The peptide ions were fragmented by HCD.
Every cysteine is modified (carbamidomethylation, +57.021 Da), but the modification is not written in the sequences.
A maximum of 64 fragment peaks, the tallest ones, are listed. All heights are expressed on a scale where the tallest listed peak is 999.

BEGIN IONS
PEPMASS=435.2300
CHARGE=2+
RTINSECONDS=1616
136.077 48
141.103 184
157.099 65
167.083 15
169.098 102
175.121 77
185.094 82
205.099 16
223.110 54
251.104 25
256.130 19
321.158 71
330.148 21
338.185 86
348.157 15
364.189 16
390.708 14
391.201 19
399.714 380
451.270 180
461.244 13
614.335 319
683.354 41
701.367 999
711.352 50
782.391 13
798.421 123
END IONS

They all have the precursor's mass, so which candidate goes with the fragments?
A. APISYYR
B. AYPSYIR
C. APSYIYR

C

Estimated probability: 90%
Annotation: imm. Y (136.077), a(2) (141.103), int. PS-CO (157.099), int. PS-H2O (167.083), b(2) (169.098), y(1) (175.121), int. PS (185.094), int. SY-CO (223.110), int. SY (251.104), b(3) (256.130), y(2)-NH3 (321.158), int. PSY-H2O (330.148), y(2) (338.185), int. PSY (348.157), int. SYI (364.189), y(6)-H2O++ (390.708), y(6)-NH3++ (391.201), y(6)++ (399.714), y(3) (451.270), int. PSYI (461.244), y(4) (614.335), y(5)-H2O (683.354), y(5) (701.367), y(6) (798.421)